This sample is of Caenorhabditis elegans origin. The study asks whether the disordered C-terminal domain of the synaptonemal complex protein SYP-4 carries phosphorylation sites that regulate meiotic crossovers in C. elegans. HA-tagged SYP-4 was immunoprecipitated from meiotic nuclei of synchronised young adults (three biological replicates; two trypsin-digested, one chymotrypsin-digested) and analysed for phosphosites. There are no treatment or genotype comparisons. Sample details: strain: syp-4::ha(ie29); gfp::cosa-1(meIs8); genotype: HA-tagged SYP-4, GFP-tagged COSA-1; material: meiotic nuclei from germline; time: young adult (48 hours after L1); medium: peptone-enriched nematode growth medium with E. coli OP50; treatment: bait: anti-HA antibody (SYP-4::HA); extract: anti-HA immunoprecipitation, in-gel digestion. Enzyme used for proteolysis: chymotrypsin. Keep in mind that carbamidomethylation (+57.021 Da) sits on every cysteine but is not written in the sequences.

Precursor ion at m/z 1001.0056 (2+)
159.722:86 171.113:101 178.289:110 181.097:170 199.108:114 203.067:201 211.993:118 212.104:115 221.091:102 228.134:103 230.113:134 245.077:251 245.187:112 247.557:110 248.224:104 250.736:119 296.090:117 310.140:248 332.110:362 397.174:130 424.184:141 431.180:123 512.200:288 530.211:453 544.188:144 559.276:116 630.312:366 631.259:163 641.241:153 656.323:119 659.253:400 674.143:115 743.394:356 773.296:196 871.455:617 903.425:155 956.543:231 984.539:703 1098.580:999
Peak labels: {"y2": 245.187, "y8": 903.425, "b5": 559.276, "b6": 630.312, "b7": 743.394, "b9": 871.455, "b10": 984.539, "b11": 1098.580, "a10": 956.543, "int ESD": 332.110, "int TAEE": 431.180, "int PTESD": 530.211, "int PTESDE": 659.253}
ID: KTAEEALGAINPTESDELL (strong, 90%)
Modified residues: none
Monoisotopic mass: 1999.9950 Da
Mass error: +0.8 ppm
Matched intensity: 57%
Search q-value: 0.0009
Neutral mass: 1999.997 Da
Residues whose order the peaks leave open: K1-E5, G8-A9, P12-E17